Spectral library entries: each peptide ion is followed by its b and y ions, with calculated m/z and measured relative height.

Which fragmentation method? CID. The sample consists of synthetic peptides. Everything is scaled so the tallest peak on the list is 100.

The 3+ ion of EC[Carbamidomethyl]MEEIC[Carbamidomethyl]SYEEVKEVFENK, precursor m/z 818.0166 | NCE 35
261.156  5 [y2]
290.081  2 [b2]
390.198  8 [y3]
421.121  2 [b3]
447.240  3 [y7++]
496.774  2 [y8++]
537.267  4 [y4]
550.164  2 [b4]
561.295  2 [y9++]
625.817  4 [y10++]
636.335  2 [y5]
679.206  4 [b5]
707.348  11 [y11++]
750.864  33 [y12++]
765.378  6 [y6]
792.290  10 [b6]
830.880  100 [y13++]
844.336  2 [b13++]
887.422  87 [y14++]
893.473  2 [y7]
908.857  2 [b14++]
952.321  79 [b7]
958.392  3 [b15++]
992.541  3 [y8]
1016.464  52 [y16++]
1031.926  2 [b16++]
1039.353  2 [b8]
1081.985  47 [y17++]
1121.584  2 [y9]
1162.000  2 [y18++]
1202.416  1 [b9]
1250.626  1 [y10]
1331.459  1 [b10]

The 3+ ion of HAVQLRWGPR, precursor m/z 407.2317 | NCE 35
136.589  3 [y2++]
175.119  4 [y1]
209.103  20 [b2]
272.172  4 [y2]
308.172  2 [b3]
329.193  7 [y3]
336.190  1 [y5++]
353.211  7 [b6++]
392.732  5 [y6++]
436.230  4 [b4]
446.251  2 [b7++]
456.762  7 [y7++]
474.762  5 [b8++]
506.296  88 [y8++]
515.273  10 [y4]
523.288  1 [b9++]
541.815  100 [y9++]
549.314  1 [b5]

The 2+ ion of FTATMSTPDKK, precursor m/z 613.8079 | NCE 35
249.123  19 [b2]
275.208  47 [y2]
338.187  2 [y6++]
390.235  5 [y3]
403.707  21 [y7++]
421.208  12 [b4]
454.231  12 [y8++]
487.287  49 [y4]
489.750  100 [y9++]
540.274  56 [y10++]
552.249  14 [b5]
588.335  26 [y5]
639.281  5 [b6]
675.367  84 [y6]
740.328  14 [b7]
806.408  63 [y7]
837.381  2 [b8]
907.455  60 [y8]
952.408  51 [b9]
978.492  77 [y9]
1079.540  14 [y10]
1080.503  33 [b10]

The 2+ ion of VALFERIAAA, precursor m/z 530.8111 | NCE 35
161.092  7 [y2]
171.113  5 [b2]
232.129  3 [y3]
284.197  8 [b3]
345.213  2 [y4]
389.216  2 [y7++]
415.250  6 [b7++]
431.265  9 [b4]
445.758  20 [y8++]
450.769  25 [b8++]
481.277  5 [y9++]
486.287  100 [b9++]
501.314  14 [y5]
560.308  4 [b5]
630.357  22 [y6]
716.409  7 [b6]
777.425  28 [y7]
829.493  17 [b7]
890.509  22 [y8]
900.530  56 [b8]
961.547  3 [y9]
971.567  3 [b9]

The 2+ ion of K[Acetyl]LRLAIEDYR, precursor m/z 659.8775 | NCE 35
338.182  63 [y2]
453.209  3 [y3]
518.283  1 [y8++]
574.825  1 [y9++]
624.419  2 [b5]
737.503  2 [b6]
766.373  1 [y6]
866.546  5 [b7]
879.457  2 [y7]
981.573  100 [b8]
1144.636  3 [b9]

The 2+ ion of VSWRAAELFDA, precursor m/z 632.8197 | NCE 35
187.108  1 [b2]
205.082  7 [y2]
352.150  12 [y3]
457.248  12 [b8++]
465.234  13 [y4]
529.288  6 [b4]
530.782  40 [b9++]
539.769  6 [y9++]
583.285  9 [y10++]
588.296  100 [b10++]
594.277  10 [y5]
600.325  5 [b5]
671.362  21 [b6]
736.351  2 [y7]
800.405  30 [b7]
892.452  2 [y8]
913.489  46 [b8]
1060.557  34 [b9]
1078.532  2 [y9]

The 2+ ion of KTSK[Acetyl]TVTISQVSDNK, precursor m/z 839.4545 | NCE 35
261.156  22 [y2]
317.182  2 [b3]
376.183  8 [y3]
394.729  7 [b7++]
463.215  43 [y4]
487.287  8 [b4]
496.256  3 [y9++]
545.791  5 [y10++]
558.817  4 [b10++]
562.283  15 [y5]
588.335  5 [b5]
596.314  1 [y11++]
608.351  2 [b11++]
651.867  2 [b12++]
681.367  4 [y12++]
687.404  35 [b6]
690.342  11 [y6]
709.380  4 [b13++]
724.883  3 [y13++]
766.402  11 [b14++]
775.407  43 [y14++]
777.374  100 [y7]
788.451  20 [b7]
890.458  24 [y8]
901.535  66 [b8]
988.567  14 [b9]
991.505  82 [y9]
1090.574  32 [y10]
1116.626  12 [b10]
1191.622  40 [y11]
1215.694  37 [b11]
1302.726  7 [b12]
1361.727  5 [y12]
1417.753  62 [b13]
1448.759  27 [y13]
1531.796  21 [b14]
1549.807  24 [y14]

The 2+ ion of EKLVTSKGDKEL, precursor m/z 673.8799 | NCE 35
258.145  12 [b2]
261.145  1 [y2]
345.195  1 [y6++]
371.229  21 [b3]
389.239  13 [y3]
470.297  69 [b4]
479.764  2 [b9++]
488.769  5 [y9++]
504.266  5 [y4]
543.811  32 [b10++]
545.311  28 [y10++]
561.288  28 [y5]
571.345  5 [b5]
608.333  100 [b11++]
609.359  56 [y11++]
689.383  11 [y6]
776.415  34 [y7]
786.472  18 [b7]
843.493  2 [b8]
877.463  79 [y8]
958.520  34 [b9]
976.531  61 [y9]
1086.615  18 [b10]
1089.615  51 [y10]